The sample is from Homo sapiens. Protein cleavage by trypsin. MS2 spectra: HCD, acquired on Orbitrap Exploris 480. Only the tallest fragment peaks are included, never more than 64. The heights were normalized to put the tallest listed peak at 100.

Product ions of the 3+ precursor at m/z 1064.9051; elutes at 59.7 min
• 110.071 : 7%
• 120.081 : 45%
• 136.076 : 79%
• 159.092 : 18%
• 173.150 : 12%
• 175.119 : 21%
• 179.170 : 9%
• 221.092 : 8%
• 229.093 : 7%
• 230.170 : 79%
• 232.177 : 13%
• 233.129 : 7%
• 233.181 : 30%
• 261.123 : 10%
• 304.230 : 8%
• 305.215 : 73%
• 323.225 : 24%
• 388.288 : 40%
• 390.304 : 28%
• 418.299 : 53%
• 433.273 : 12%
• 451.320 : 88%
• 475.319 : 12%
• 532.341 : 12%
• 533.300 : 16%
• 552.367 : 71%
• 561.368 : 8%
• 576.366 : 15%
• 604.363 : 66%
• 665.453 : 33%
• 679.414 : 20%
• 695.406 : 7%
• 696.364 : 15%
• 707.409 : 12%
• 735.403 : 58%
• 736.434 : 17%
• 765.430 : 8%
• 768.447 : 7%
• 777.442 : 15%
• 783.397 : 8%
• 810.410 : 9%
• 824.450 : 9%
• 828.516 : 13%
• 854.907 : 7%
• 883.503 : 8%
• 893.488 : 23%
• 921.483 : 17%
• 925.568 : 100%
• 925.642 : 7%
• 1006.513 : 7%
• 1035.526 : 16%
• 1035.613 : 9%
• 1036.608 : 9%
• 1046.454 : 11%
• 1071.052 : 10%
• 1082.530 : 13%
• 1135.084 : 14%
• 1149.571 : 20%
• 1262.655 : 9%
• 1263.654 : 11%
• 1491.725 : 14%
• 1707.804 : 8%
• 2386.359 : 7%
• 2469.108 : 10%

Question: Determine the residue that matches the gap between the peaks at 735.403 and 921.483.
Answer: Observed 186.080, residue mass 186.079, matched to tryptophan (W).

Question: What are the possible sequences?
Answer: [TMTpro]-LGEMWNNLNDSEK[TMTpro]QPYITK[TMTpro]
Probability: 99%

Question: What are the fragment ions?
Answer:
m/z 925.568: y5
m/z 451.320: y1
m/z 136.076: imm. Y
m/z 305.215: cleaved tag
m/z 552.367: y2
m/z 604.363: b3
m/z 735.403: b4
m/z 418.299: b1
m/z 665.453: y3
m/z 390.304: a1
m/z 893.488: a5
m/z 1149.571: b7
m/z 159.092: imm. W
m/z 921.483: b5
m/z 1035.526: b6
m/z 777.442: int(SEK[TMTpro]Q)
m/z 576.366: a3
m/z 1491.725: b10
m/z 828.516: y4
m/z 475.319: b2
m/z 707.409: a4
m/z 1263.654: b8 iso1
m/z 261.123: int(PY)
m/z 1262.655: b8
m/z 1036.608: y6-NH3
m/z 1035.613: y6-H2O
m/z 561.368: int(K[TMTpro]Q)
m/z 1707.804: b12
m/z 229.093: int(NN)
m/z 233.129: int(PY-CO)